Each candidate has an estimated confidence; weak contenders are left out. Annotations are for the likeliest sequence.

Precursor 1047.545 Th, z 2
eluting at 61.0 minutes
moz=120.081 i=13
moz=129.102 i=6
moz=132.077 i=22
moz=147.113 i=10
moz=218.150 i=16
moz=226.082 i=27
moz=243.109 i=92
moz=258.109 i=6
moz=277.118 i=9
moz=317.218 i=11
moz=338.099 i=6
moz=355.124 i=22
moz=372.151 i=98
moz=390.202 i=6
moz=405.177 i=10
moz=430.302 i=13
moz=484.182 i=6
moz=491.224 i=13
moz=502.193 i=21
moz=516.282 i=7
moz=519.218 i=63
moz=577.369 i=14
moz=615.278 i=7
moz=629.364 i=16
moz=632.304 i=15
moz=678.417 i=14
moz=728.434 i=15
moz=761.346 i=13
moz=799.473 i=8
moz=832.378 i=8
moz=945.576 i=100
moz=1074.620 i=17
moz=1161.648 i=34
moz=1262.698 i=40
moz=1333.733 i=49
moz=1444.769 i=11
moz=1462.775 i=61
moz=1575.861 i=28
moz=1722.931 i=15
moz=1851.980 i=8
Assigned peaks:
m/z 120.081: Imm-F
m/z 129.102: y1-H2O
m/z 147.113: y1
m/z 218.150: y2
m/z 226.082: b2-NH3
m/z 243.109: b2
m/z 258.109: int QE
m/z 277.118: int EF
m/z 317.218: y3
m/z 355.124: b3-NH3
m/z 372.151: b3
m/z 390.202: int EFI
m/z 405.177: int QEF
m/z 430.302: y4
m/z 491.224: a4
m/z 502.193: b4-NH3
m/z 516.282: int PGLTF
m/z 519.218: b4
m/z 577.369: y5
m/z 615.278: b5-NH3
m/z 629.364: int PGLTFL
m/z 632.304: b5
m/z 678.417: y6
m/z 761.346: b6
m/z 832.378: b7
m/z 945.576: y9
m/z 1074.620: y10
m/z 1161.648: y11
m/z 1262.698: y12
m/z 1333.733: y13
m/z 1444.769: y14-H2O
m/z 1462.775: y14
m/z 1575.861: y15
m/z 1722.931: y16
m/z 1851.980: y17
Best hit: NQEFIEATSEPGLTFLVAK
Certainty: 99%
Alternative assignments: none
Modifications: none
Calculated mass: 2093.0681 Da
Matched intensity: 94%
Residues the ladder does not order: N1-Q2, P11-L13

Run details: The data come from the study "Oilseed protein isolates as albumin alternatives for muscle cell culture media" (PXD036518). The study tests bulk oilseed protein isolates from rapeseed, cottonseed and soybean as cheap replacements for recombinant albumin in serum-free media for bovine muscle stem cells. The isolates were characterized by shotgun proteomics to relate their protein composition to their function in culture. Experimental condition: organism: Brassica napus; material: rapeseed protein isolate; extract: alkaline extraction, acid precipitation, soluble at pH 7.2, ultrafiltration 3 kDa. Proteins were proteolysed with trypsin. The mass spectrometer used was Orbitrap Exploris 480, with HCD as the fragmentation method.